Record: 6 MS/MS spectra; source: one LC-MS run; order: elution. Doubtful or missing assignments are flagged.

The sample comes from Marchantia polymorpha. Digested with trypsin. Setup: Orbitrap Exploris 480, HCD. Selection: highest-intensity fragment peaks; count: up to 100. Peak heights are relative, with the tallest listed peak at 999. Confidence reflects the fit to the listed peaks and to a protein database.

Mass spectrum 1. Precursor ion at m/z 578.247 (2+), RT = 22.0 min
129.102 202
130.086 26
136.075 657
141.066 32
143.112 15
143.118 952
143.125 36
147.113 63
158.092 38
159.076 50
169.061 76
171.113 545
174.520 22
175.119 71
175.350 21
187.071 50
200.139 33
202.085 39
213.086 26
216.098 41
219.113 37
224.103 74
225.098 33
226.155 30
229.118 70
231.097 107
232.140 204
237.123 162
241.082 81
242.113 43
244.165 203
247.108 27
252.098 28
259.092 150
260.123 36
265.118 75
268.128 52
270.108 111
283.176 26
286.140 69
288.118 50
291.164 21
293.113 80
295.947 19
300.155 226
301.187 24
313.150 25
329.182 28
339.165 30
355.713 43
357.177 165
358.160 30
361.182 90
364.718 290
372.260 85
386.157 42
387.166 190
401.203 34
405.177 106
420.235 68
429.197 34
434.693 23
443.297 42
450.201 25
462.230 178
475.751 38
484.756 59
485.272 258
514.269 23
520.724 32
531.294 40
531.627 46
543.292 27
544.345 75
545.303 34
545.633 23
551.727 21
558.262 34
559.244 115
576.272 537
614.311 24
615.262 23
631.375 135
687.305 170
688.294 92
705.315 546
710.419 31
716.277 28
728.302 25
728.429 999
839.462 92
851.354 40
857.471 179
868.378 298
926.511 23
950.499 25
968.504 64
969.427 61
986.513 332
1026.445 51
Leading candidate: EGTYENTEGR
Posterior probability: 99%
Bond coverage: 9 of 9
Interpreted peaks: 175.12 -> y1+, 232.14 -> y2+, 361.18 -> y3+, 462.23 -> y4+, 576.27 -> y5+, 705.32 -> y6+, 868.38 -> y7+, 434.69 -> y7++, 969.43 -> y8+, 1026.45 -> y9+, 187.07 -> b2+, 288.12 -> b3+, 158.09 -> y1-NH3+, 558.26 -> y5-H2O+, 559.24 -> y5-NH3+, 687.31 -> y6-H2O+, 688.29 -> y6-NH3+, 851.35 -> y7-NH3+, 169.06 -> b2-H2O+, 270.11 -> b3-H2O+, 159.08 -> a2+, 260.12 -> a3+, 136.08 -> immonium Y

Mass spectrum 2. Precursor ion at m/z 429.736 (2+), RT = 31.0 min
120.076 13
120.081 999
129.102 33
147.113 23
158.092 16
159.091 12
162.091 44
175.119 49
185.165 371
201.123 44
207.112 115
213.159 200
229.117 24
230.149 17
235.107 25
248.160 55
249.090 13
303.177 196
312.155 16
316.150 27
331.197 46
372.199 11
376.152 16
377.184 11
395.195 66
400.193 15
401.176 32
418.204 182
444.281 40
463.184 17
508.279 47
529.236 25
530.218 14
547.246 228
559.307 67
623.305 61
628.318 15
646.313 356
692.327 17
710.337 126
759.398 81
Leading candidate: VLVADDAR
Posterior probability: 80%
Other candidates: something else (20%)
Interpreted peaks: 175.12 -> y1+, 547.25 -> y5+, 646.31 -> y6+, 759.40 -> y7+, 213.16 -> b2+, 158.09 -> y1-NH3+, 529.24 -> y5-H2O+, 530.22 -> y5-NH3+, 185.17 -> a2+

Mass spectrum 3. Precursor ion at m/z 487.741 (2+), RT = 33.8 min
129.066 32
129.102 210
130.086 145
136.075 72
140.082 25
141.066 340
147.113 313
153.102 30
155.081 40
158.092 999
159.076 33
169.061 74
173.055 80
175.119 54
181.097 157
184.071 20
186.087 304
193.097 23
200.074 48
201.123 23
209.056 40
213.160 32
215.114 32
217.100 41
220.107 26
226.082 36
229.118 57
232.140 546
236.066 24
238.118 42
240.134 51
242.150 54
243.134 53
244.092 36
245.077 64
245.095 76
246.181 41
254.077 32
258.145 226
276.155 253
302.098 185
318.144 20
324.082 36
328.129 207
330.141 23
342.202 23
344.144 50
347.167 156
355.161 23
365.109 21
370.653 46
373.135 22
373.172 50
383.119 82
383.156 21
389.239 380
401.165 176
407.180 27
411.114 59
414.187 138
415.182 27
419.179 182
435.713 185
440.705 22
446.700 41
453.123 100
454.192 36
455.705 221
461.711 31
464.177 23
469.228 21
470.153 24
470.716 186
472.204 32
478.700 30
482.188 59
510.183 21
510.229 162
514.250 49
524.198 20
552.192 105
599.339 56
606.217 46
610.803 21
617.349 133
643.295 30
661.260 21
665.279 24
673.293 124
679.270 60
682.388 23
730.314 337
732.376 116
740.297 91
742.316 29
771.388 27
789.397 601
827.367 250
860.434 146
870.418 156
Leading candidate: NAGDEVLEK
Posterior probability: 99%
Bond coverage: 7 of 8
Interpreted peaks: 147.11 -> y1+, 276.16 -> y2+, 389.24 -> y3+, 617.35 -> y5+, 732.38 -> y6+, 789.40 -> y7+, 860.43 -> y8+, 186.09 -> b2+, 129.10 -> y1-H2O+, 130.09 -> y1-NH3+, 258.15 -> y2-H2O+, 599.34 -> y5-H2O+, 771.39 -> y7-H2O+, 169.06 -> b2-NH3+, 226.08 -> b3-NH3+, 470.15 -> b5-NH3+, 158.09 -> a2+, 215.11 -> a3+, 244.09 -> internal AGD, 302.10 -> internal GDE, 342.20 -> internal EVL, 344.14 -> internal DEV, 373.14 -> internal AGDE, 401.17 -> internal GDEV
Probable co-eluting peptide: M[Oxidation]PGYYDGR/2 at m/z 487.70, with 175.12 -> y1+, 232.14 -> y2+, 245.10 -> b2+, 347.17 -> y3+, 510.23 -> y4+, 673.29 -> y5+, 730.31 -> y6+, 827.37 -> y7+

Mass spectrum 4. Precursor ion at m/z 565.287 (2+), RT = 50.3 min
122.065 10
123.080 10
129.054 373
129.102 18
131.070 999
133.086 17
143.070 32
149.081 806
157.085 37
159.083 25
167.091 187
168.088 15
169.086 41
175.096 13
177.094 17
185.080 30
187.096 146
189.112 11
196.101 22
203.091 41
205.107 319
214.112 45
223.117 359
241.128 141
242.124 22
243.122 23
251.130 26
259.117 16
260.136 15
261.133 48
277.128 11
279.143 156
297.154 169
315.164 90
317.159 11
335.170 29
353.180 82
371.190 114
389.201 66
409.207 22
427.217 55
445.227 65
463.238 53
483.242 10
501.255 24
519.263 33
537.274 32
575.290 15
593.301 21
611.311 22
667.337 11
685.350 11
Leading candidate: not identified

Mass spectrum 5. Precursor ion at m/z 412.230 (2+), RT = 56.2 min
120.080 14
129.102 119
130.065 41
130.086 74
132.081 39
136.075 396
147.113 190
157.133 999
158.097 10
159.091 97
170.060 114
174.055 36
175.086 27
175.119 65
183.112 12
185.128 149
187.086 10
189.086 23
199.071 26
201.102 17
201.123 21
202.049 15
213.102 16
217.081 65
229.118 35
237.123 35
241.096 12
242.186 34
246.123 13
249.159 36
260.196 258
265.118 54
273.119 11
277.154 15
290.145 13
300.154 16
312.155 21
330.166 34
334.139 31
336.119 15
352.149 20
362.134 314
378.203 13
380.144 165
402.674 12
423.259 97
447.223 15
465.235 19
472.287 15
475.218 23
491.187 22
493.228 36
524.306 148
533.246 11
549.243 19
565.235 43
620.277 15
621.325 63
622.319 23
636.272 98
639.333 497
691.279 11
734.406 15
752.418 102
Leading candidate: ALDTYLK
Posterior probability: 95%
Bond coverage: 6 of 6
Interpreted peaks: 147.11 -> y1+, 260.20 -> y2+, 423.26 -> y3+, 524.31 -> y4+, 639.33 -> y5+, 752.42 -> y6+, 185.13 -> b2+, 300.15 -> b3+, 129.10 -> y1-H2O+, 130.09 -> y1-NH3+, 242.19 -> y2-H2O+, 621.33 -> y5-H2O+, 734.41 -> y6-H2O+, 157.13 -> a2+, 189.09 -> internal DT-CO, 199.07 -> internal DT-H2O, 201.12 -> internal LD-CO, 217.08 -> internal DT, 229.12 -> internal LD, 237.12 -> internal TY-CO, 249.16 -> internal YL-CO, 265.12 -> internal TY, 277.15 -> internal YL, 312.16 -> internal LDT-H2O, 330.17 -> internal LDT, 362.13 -> internal DTY-H2O, 378.20 -> internal TYL, 380.14 -> internal DTY, 493.23 -> internal LDTY, 136.08 -> immonium Y

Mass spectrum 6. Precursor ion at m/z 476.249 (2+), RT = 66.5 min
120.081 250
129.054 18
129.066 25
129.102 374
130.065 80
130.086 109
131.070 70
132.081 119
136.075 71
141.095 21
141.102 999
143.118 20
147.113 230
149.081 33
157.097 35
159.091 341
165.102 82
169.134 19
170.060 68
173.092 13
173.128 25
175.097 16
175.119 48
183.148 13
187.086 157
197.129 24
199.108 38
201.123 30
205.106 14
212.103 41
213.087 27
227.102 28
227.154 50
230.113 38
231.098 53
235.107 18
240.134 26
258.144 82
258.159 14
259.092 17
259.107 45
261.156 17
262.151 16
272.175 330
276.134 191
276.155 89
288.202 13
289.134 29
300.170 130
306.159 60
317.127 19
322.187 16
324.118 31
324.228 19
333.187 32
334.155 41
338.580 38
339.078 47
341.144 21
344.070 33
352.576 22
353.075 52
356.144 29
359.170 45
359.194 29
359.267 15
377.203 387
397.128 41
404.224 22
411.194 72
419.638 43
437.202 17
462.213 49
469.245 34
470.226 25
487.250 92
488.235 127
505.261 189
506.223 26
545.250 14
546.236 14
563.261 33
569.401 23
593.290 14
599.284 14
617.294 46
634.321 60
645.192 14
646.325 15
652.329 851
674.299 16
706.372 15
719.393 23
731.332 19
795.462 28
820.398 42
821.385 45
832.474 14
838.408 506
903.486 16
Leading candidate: IWFQTEK
Posterior probability: 98%
Bond coverage: 6 of 6
Interpreted peaks: 147.11 -> y1+, 276.16 -> y2+, 377.20 -> y3+, 505.26 -> y4+, 652.33 -> y5+, 838.41 -> y6+, 300.17 -> b2+, 129.10 -> y1-H2O+, 130.09 -> y1-NH3+, 258.14 -> y2-H2O+, 359.19 -> y3-H2O+, 487.25 -> y4-H2O+, 488.24 -> y4-NH3+, 634.32 -> y5-H2O+, 820.40 -> y6-H2O+, 821.39 -> y6-NH3+, 411.19 -> y6-NH3++, 272.18 -> a2+, 212.10 -> internal QT-H2O, 213.09 -> internal TE-H2O, 230.11 -> internal QT, 231.10 -> internal TE, 276.13 -> internal FQ, 306.16 -> internal WF-CO, 334.16 -> internal WF, 462.21 -> internal WFQ, 506.22 -> internal FQTE, 563.26 -> internal WFQT, 120.08 -> immonium F, 159.09 -> immonium W